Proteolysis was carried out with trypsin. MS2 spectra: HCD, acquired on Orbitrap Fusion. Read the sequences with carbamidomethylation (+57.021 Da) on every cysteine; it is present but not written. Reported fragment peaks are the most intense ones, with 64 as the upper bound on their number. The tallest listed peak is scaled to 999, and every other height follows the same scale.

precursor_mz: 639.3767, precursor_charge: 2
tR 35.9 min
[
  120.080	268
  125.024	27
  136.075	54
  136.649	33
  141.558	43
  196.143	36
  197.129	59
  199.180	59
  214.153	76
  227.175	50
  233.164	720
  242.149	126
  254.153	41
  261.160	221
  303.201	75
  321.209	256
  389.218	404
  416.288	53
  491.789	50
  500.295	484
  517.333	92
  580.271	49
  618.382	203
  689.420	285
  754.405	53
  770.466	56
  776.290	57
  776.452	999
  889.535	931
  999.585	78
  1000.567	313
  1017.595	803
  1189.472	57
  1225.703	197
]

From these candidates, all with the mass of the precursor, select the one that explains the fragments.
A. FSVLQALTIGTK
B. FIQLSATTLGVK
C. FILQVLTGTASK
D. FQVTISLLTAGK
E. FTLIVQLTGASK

FIQLSATTLGVK (B).

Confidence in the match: 0.99
Explained peaks:
  120.080 imm. F
  233.164 a2+
  242.149 IQ internal
  261.160 b2+
  303.201 y3+
  389.218 b3+
  416.288 y4+
  500.295 y10-H2O++
  517.333 y5+
  618.382 y6+
  689.420 y7+
  776.452 y8+
  889.535 y9+
  999.585 y10-H2O+
  1000.567 y10-NH3+
  1017.595 y10+